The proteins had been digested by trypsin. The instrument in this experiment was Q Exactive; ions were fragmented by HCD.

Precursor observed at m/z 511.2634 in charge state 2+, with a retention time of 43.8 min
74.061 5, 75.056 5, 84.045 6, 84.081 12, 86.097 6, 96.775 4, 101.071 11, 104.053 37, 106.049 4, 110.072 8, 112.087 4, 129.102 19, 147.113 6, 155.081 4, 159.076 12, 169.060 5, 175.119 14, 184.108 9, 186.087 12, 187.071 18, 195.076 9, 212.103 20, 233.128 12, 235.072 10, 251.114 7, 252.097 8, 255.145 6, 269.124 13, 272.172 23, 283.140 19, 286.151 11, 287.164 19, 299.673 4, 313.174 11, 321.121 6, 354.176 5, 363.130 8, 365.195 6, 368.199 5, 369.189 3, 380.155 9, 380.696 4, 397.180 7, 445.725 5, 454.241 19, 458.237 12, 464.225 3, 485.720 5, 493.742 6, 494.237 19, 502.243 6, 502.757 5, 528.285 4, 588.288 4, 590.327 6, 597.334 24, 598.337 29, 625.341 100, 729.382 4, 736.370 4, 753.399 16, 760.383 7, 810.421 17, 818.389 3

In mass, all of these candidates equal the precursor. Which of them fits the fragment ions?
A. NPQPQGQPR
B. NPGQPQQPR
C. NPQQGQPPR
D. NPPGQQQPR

B, sequence NPGQPQQPR. Compare the matched b and y ions: 5 for A, 12 for B, 5 for C and 7 for D.

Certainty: 0.99
Annotated peaks: [(625.341, "y5"), (272.172, "y2"), (212.103, "b2"), (494.237, "b5"), (283.140, "internal PGQ"), (454.241, "y8²⁺"), (810.421, "y7"), (753.399, "y6"), (175.119, "y1"), (269.124, "b3"), (186.087, "internal GQ"), (313.174, "y5²⁺"), (101.071, "imm(Q)"), (380.155, "b4-NH3"), (195.076, "b2-NH3"), (184.108, "a2"), (252.097, "b3-NH3"), (397.180, "b4"), (251.114, "b3-H2O"), (84.045, "imm(Q-NH3)"), (255.145, "y2-NH3"), (445.725, "y8-NH3²⁺"), (354.176, "internal QPQ"), (155.081, "internal PG"), (736.370, "y6-NH3"), (112.087, "imm(R-NH3)"), (528.285, "y4"), (369.189, "a4")]